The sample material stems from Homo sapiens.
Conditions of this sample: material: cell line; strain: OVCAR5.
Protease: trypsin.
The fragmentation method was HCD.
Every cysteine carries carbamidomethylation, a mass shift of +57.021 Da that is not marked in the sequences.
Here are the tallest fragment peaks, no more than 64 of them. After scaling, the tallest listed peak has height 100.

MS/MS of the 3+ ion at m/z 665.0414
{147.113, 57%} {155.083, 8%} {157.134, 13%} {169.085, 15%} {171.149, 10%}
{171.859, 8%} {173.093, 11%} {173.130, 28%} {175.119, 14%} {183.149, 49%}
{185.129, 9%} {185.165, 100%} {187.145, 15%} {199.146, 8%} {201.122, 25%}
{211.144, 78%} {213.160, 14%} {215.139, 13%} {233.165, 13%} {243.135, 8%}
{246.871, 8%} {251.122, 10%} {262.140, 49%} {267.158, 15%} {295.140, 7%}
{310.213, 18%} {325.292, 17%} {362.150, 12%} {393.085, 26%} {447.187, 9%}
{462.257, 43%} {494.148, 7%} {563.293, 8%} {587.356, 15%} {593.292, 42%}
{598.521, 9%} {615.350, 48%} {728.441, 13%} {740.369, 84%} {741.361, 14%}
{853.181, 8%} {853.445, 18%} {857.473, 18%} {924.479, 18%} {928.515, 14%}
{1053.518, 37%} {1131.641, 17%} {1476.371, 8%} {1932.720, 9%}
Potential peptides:
  VIPLVTGFIEALFMTVDK 99%
PTMs: none; Elemental formula: C95H153N19O25S; Error: +0.9 ppm; Share of listed intensity explained: 69%; Protein's organism: Homo sapiens
Matched peaks:
y1 147.113
internal AL-28 157.134
internal VT-28 173.130
internal IP-28 183.149
internal AL 185.129
a2 185.165
internal VT 201.122
internal IP 211.144
b2 213.160
internal IE-28 215.139
internal IE 243.135
y2 262.140
b3 310.213
internal MTVD 447.187
y4 462.257
y5 593.292
internal PLVTGF 615.350
y6 740.369
y7 853.445
y8 924.479
y9 1053.518